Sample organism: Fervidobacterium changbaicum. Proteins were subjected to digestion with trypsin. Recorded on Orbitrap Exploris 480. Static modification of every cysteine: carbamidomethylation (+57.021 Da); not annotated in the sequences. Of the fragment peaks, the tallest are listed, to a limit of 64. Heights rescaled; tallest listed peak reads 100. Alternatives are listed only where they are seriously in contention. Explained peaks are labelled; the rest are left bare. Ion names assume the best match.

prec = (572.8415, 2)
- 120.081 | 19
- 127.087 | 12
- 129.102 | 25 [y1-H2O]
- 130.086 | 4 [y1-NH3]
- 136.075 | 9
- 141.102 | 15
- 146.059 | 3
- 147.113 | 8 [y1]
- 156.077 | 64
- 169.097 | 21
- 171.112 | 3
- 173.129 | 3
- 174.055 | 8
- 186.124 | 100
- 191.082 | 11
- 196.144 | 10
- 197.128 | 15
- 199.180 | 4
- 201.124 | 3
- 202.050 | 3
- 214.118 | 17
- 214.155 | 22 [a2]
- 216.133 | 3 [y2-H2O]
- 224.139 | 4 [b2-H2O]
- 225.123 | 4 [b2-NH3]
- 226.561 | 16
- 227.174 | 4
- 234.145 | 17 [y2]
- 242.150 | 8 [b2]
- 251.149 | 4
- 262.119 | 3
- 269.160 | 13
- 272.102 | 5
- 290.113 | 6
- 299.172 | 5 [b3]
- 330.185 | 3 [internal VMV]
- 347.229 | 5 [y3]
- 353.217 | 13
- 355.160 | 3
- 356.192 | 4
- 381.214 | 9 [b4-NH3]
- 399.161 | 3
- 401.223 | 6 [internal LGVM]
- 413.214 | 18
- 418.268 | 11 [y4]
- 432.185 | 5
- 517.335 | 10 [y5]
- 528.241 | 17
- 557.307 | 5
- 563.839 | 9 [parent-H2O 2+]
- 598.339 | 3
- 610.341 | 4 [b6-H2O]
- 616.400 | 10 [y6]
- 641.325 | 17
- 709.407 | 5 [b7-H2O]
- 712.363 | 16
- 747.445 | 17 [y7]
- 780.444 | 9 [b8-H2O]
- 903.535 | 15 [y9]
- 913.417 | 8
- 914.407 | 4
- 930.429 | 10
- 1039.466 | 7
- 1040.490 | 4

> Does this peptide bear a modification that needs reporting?
None to report.

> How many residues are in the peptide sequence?
Its length is 11 residues.

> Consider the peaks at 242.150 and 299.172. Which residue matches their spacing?
For a gap of 57.022, the match is glycine (G), with residue mass 57.021.

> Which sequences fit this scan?
QLGVMVVAISK
How sure: 99%

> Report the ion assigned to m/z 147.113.
Assignment for m/z 147.113: y1, i.e. the last residue (K), charge 1+.

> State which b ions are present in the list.
b2 and b3.